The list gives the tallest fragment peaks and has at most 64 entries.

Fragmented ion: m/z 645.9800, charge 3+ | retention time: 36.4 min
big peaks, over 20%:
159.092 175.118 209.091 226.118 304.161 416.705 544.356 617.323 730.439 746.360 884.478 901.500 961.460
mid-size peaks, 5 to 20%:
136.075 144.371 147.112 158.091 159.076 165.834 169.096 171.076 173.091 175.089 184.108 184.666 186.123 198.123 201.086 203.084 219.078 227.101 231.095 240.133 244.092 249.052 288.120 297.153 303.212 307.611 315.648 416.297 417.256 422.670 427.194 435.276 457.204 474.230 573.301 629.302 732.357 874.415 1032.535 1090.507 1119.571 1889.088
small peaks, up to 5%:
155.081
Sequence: NKSNEDQSMGNWQIKR with an M+1 precursor
Confidence: 85%
Next best: none
Calculated mass: 1933.9065 Da
Share of listed intensity explained: 45%
Backbone bonds with an ion: 9 of 15
Source protein: Prelamin-A/C (LMNA, P02545)
Organism: Homo sapiens
Labelled peaks: 175.118 y1 +R, 303.212 y2 +K, 416.297 y3 +I, 544.356 y4 +Q, 730.439 y5 +W, 901.500 y7 +GN, 1032.535 y8 +M, 1119.571 y9 +S, 746.360 y12^2 +EDQ, 158.091 y1-17, 884.478 y7-17, 226.118 b2-17, 427.194 b4-17, 219.078 internal-SM, 244.092 internal-NE, 159.092 imm(W)

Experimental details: The origin of the sample is Homo sapiens. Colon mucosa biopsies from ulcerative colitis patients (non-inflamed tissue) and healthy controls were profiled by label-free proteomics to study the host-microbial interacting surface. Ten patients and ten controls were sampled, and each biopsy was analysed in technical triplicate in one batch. Sample details: material: colon mucosa biopsy (sigmoid); clinical group: ulcerative colitis (non-inflamed tissue); method: nanoLC C18, Q Exactive Plus, positive DDA, label-free. The enzyme used for digestion was trypsin. Peptides were fragmented with HCD.